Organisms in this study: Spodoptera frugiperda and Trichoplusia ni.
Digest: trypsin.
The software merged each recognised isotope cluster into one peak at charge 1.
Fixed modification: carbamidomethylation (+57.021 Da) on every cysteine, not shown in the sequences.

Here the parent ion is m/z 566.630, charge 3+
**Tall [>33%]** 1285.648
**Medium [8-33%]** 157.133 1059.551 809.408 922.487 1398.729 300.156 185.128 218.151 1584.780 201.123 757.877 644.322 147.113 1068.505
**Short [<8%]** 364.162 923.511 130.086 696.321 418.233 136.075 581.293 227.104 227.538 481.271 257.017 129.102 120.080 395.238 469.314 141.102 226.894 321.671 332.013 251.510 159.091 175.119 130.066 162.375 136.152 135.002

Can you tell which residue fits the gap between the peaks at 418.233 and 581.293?
Delta = 163.060; match: tyrosine (Y) (residue mass 163.063).

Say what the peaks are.
1285.648 y11
157.133 a2
1059.551 y9
809.408 y7
922.487 y8
1398.729 y12
300.156 b3
185.128 b2
218.151 y2
1584.780 y14
201.123 y2-NH3
147.113 y1
364.162 int PEH
130.086 y1-NH3
696.321 y6
418.233 y4
136.075 Y immonium
581.293 y5
227.104 int PE
129.102 y1-H2O

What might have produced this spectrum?
LADLPEHIIDYAEAK (0.99)

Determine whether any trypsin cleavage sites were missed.
There are none.

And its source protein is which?
DNA mismatch repair protein Msh2 (LOC113498334, A0A7E5W1F4, Trichoplusia ni), residues 831 to 845.

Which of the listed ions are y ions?
y1, y2, y4, y5, y6, y7, y8, y9, y11, y12 and y14.

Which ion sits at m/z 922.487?
m/z 922.487 is labelled y8, which refers to the last 8 residues (IIDYAEAK), charge 1+.